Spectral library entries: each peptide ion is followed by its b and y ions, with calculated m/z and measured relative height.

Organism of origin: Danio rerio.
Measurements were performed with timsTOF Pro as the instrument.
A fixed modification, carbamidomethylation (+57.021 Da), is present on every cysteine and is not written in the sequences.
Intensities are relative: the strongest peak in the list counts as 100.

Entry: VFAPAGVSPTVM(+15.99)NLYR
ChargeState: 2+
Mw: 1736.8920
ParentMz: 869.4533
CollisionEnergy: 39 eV
mz: [247.144, 318.181, 338.182, 415.234, 486.271, 543.293, 565.309, 642.361, 712.345, 729.393, 811.413, 912.461, 1009.514, 1096.546, 1195.614, 1252.635, 1420.725]
RelativeIntensity: [94, 43, 63, 41, 93, 76, 17, 100, 85, 22, 39, 19, 85, 80, 20, 35, 50]
ion: ["b2", "b3", "y2", "b4", "b5", "b6", "y4", "b7", "y5", "b8", "y6", "y7", "y8", "y9", "y10", "y11", "y13"]

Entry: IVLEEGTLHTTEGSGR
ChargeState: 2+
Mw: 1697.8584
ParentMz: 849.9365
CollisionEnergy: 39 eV
mz: [213.160, 319.172, 326.244, 376.194, 455.286, 505.237, 584.329, 606.284, 641.350, 707.332, 742.398, 844.391, 855.482, 957.475, 992.541, 1058.522, 1115.544, 1373.629, 1524.754]
RelativeIntensity: [75, 40, 69, 54, 100, 75, 48, 31, 47, 57, 80, 58, 36, 74, 14, 30, 14, 58, 12]
ion: ["b2", "y3", "b3", "y4", "b4", "y5", "b5", "y6", "b6", "y7", "b7", "y8", "b8", "y9", "b9", "y10", "y11", "y13", "b15"]

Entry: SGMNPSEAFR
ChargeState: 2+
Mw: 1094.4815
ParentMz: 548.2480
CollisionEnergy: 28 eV
mz: [276.101, 322.187, 390.144, 393.224, 487.197, 522.267, 609.299, 703.272, 706.352, 774.309, 820.395, 951.435]
RelativeIntensity: [4, 23, 17, 11, 8, 17, 13, 4, 100, 13, 23, 2]
ion: ["b3", "y2", "b4", "y3", "b5", "y4", "y5", "b7", "y6", "b8", "y7", "y8"]

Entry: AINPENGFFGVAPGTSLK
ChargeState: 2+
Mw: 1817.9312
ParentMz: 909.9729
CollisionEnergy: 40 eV
mz: [299.171, 448.277, 525.267, 602.351, 639.310, 673.388, 696.331, 772.456, 829.478, 843.400, 976.546, 990.468, 1047.489, 1123.615, 1146.558, 1180.636, 1217.595, 1520.774]
RelativeIntensity: [75, 33, 64, 100, 60, 68, 44, 51, 32, 47, 12, 40, 12, 17, 12, 51, 12, 17]
ion: ["b3", "y4", "b5", "y6", "b6", "y7", "b7", "y8", "y9", "b8", "y10", "b9", "b10", "y11", "b11", "y12", "b12", "y15"]

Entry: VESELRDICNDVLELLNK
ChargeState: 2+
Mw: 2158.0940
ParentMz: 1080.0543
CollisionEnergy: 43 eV
mz: [261.156, 374.240, 445.193, 487.324, 616.366, 714.378, 729.451, 828.519, 829.405, 942.489, 1217.620, 1330.703, 1331.590]
RelativeIntensity: [100, 53, 51, 29, 12, 26, 14, 32, 62, 73, 41, 55, 31]
ion: ["y2", "y3", "b4", "y4", "y5", "b6", "y6", "y7", "b7", "b8", "y10", "y11", "b11"]

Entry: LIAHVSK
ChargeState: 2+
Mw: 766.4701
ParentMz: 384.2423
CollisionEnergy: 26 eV
mz: [227.175, 234.145, 333.213, 435.271, 470.272, 534.340, 541.309, 621.372, 654.393]
RelativeIntensity: [7, 13, 21, 11, 18, 8, 100, 5, 14]
ion: ["b2", "y2", "y3", "b4", "y4", "b5", "y5", "b6", "y6"]